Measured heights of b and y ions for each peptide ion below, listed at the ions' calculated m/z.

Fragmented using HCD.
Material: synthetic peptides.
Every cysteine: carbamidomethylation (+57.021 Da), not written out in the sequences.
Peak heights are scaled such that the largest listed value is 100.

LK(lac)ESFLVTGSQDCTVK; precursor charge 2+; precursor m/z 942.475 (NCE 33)
147.113	33	y1
314.207	100	b2
347.229	20	y3
443.250	56	b3
530.282	14	b4
677.350	11	b5
790.435	7	b6
894.399	19	y8

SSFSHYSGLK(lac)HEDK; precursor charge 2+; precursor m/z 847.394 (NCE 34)
147.113	13	y1
175.071	10	b2
262.140	26	y2
322.140	5	b3
391.182	21	y3
409.172	7	b4
528.241	70	y4
546.231	36	b5
574.783	2	y9++
643.312	30	y10++
652.307	7	b11++
686.828	19	y11++
709.294	32	b6
716.828	7	b12++
728.357	33	y5
760.362	8	y12++
774.342	12	b13++
796.326	9	b7
803.878	4	y13++
841.441	9	y6
853.348	17	b8
898.463	30	y7
966.432	25	b9
985.495	90	y8
1148.558	100	y9
1166.548	40	b10
1285.617	25	y10
1303.607	7	b11
1372.649	16	y11
1432.649	5	b12

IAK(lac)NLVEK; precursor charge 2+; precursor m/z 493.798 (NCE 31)
147.113	100	y1
185.128	31	b2
276.155	27	y2
306.689	1	b5++
375.224	22	y3
385.245	8	b3
401.737	15	y6++
437.256	14	y7++
488.308	12	y4
499.287	15	b4
602.351	28	y5
612.372	10	b5
711.440	1	b6
802.467	67	y6
873.504	86	y7

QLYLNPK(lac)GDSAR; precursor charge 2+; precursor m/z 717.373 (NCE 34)
175.119	14	y1
242.150	22	b2
246.156	2	y2
333.188	21	y3
401.706	17	y7++
405.213	20	b3
448.215	4	y4
458.728	3	y8++
505.237	15	y5
518.297	2	b4
551.282	2	b9++
632.340	4	b5
705.353	7	y6
802.405	100	y7
916.448	55	y8
1029.532	39	y9
1192.596	52	y10
1305.680	4	y11

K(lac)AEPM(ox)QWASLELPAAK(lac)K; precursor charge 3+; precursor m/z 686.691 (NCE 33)
147.113	22	y1
293.682	19	y5++
323.149	6	b5++
347.229	20	y2
401.203	25	b3
418.266	19	y3
480.218	10	b7++
489.303	11	y4
515.737	8	b8++
586.356	100	y5
645.291	17	b5
699.440	28	y6
773.350	47	b6
828.483	20	y7
941.567	6	y8
959.429	6	b7
1028.599	25	y9
1030.466	9	b8
1099.636	17	y10

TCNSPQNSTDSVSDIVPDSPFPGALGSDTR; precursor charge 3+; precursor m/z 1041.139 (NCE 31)
175.119	18	y1
262.086	9	b2
276.167	36	y2
437.225	16	y9++
463.161	29	b4
535.247	10	y5
559.285	14	y11++
560.213	5	b5
602.801	12	y12++
648.331	3	y6
688.272	7	b6
708.841	70	y14++
719.368	2	y7
758.376	9	y15++
776.390	9	y8
802.315	12	b7
873.442	52	y9
889.347	11	b8
990.395	3	b9
1020.511	5	y10
1066.511	5	y21++
1105.422	6	b10
1117.564	28	y11
1204.596	16	y12
1281.601	5	y25++
1291.522	8	b12
1319.623	3	y13
1378.554	1	b13
1416.675	100	y14
1493.581	8	b14
1515.744	3	y15
1606.665	1	b15
1705.733	7	b16

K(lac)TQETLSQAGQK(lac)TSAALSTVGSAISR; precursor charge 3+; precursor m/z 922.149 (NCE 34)
175.119	24	y1
262.151	14	y2
302.171	25	b2
375.235	14	y3
387.206	2	b6++
430.230	19	b3
446.272	11	y4
530.269	2	b9++
533.304	18	y5
559.272	17	b4
590.326	76	y6
660.320	14	b5
689.394	29	y7
722.868	19	b12++
773.391	19	b13++
773.404	19	b6
790.442	39	y8
852.426	2	b15++
860.436	6	b7
877.474	100	y9
944.487	2	b17++
988.495	9	b8
990.558	57	y10
1059.532	14	b9
1061.595	51	y11
1116.553	5	b10
1116.571	5	b21++
1132.632	29	y12
1219.664	42	y13
1244.612	13	b11
1320.712	38	y14
1444.728	4	b12
1520.828	10	y15
1705.908	3	y17

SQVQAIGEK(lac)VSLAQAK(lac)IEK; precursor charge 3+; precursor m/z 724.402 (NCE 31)
147.113	46	y1
216.098	100	b2
276.155	22	y2
315.166	16	b3
389.239	29	y3
430.248	12	y7++
507.267	14	b9++
514.262	23	b5
530.306	7	y9++
556.801	5	b10++
589.356	48	y4
627.346	25	b6
660.393	33	y5
684.367	16	b7
788.451	24	y6
813.410	28	b8
829.472	13	y14++
859.488	55	y7
972.572	26	y8
978.554	1	y17++
1013.526	8	b9
1059.604	74	y9
1112.595	7	b10
1158.673	21	y10
1358.789	2	y11

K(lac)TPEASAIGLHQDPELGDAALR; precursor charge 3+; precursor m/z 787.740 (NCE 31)
175.119	21	y1
288.203	3	y2
302.171	40	b2
358.208	1	y7++
359.240	2	y3
379.190	1	b7++
399.224	2	b3
430.277	18	y4
464.243	1	b9++
471.256	5	y9++
528.266	4	b4
528.770	1	y10++
545.304	2	y5
602.326	9	y6
661.328	6	y12++
686.336	1	b6
710.857	1	b13++
715.410	5	y7
717.870	2	y13++
746.381	15	y14++
802.923	5	y15++
838.442	9	y16++
844.452	1	y8
880.447	1	b16++
881.958	15	y17++
908.957	1	b17++
917.476	22	y18++
927.478	1	b9
941.505	55	y9
981.998	11	y19++
1001.989	1	b19++
1030.524	100	y20++
1056.532	6	y10
1081.048	2	y21++
1177.621	1	b11
1184.591	12	y11
1321.650	14	y12
1420.707	1	b13
1434.734	1	y13
1491.755	12	y14
1604.839	3	y15
1675.876	1	y16